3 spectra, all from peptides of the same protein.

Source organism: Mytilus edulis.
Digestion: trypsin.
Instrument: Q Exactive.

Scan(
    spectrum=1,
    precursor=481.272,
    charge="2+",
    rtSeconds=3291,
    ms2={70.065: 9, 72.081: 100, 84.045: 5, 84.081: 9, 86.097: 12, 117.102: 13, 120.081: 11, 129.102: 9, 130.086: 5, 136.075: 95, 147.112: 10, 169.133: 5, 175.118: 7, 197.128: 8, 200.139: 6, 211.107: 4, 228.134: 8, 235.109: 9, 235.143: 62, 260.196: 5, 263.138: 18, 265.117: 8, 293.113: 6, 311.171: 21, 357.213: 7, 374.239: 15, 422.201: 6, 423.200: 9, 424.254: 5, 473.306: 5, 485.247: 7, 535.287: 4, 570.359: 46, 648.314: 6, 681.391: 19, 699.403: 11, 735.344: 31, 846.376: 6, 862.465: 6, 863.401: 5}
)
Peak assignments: y1 +K (147.112), y2 +L (260.196), y3 +N (374.239), y4 +V (473.306), y5 +P (570.359), y6 +E (699.403), y7 +Y (862.465), b2 +VY (263.138), y1-H2O (129.102), y1-NH3 (130.086), y3-NH3 (357.213), y6-H2O (681.391), a2 (235.143), int. PV-CO (169.133), int. PV (197.128), int. YE-CO (265.117), int. YE (293.113), int. PVN (311.171), int. PVNL (424.254), imm(P) (70.065), imm(V) (72.081), imm(E-H2O) (84.045), imm(K-NH3) (84.081), imm(L/I) (86.097), imm(Y) (136.075)
Candidate peptides:
1. VYEPVNLK, high
Looks chimeric with: VQSYFYR/2 at m/z 481.74, with y1 (175.118), b2 (228.134), y3 (485.247), y4 (648.314), y5 (735.344), y6 (863.401)

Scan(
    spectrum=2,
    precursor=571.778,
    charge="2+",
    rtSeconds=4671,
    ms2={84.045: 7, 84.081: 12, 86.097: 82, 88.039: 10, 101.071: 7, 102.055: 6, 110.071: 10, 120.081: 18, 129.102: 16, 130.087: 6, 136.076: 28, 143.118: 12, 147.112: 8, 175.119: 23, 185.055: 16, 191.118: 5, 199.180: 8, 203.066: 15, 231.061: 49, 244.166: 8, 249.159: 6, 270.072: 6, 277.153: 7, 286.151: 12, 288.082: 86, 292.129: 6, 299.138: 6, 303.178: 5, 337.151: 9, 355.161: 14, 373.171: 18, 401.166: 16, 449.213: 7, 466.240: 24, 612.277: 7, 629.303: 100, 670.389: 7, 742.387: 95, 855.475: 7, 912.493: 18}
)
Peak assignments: y1 +R (175.119), y2 +Q (303.178), y3 +Y (466.240), y4 +Y (629.303), y5 +I (742.387), y6 +L (855.475), y7 +G (912.493), b2 +DD (231.061), b3 +G (288.082), b4 +L (401.166), y2-NH3 (286.151), y3-NH3 (449.213), y4-NH3 (612.277), b3-H2O (270.072), a1 (88.039), a2 (203.066), a4 (373.171), int. IY-CO (249.159), int. IY (277.153), int. YQ (292.129), imm(Q-NH3) (84.045), imm(L/I) (86.097), imm(Q) (101.071), imm(Y) (136.076)
Candidate peptides:
1. DDGLIYYQR, high

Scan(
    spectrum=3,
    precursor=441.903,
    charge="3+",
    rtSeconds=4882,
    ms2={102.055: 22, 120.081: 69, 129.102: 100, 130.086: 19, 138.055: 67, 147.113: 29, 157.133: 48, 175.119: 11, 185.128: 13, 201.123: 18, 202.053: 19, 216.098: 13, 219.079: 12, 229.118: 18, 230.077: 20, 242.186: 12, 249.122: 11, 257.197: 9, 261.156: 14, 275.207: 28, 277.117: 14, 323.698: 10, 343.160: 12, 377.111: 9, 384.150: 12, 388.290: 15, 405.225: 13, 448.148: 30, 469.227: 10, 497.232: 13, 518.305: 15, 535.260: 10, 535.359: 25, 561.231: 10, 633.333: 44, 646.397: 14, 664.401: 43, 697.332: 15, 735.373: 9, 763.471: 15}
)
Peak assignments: y1 +K (147.113), y2 +K (275.207), y3 +L (388.290), y4 +F (535.359), y5 +E (664.401), y6 +V (763.471), b2 +AM[Oxidation] (219.079), b4 +ND (448.148), b5 +L (561.231), y1-H2O (129.102), y1-NH3 (130.086), y2-H2O (257.197), y5-H2O 2+ (323.698), b4-CH4SO (384.150), b5-CH4SO (497.232), int. NDL (343.160), int. M[Oxidation]ND (377.111), imm(E) (102.055), imm(F) (120.081)
Candidate peptides:
1. AM[Oxidation]NDLVEFLKK, high

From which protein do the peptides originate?
Alpha/beta hydrolase fold-3 domain-containing protein (MEDL_12315, A0A8S3QRD0).

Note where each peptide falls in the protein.
VYEPVNLK (138-145), DDGLIYYQR (390-398), AMNDLVEFLKK (434-444).

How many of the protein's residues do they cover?
Residue count: 28 covered of 446 total (6%).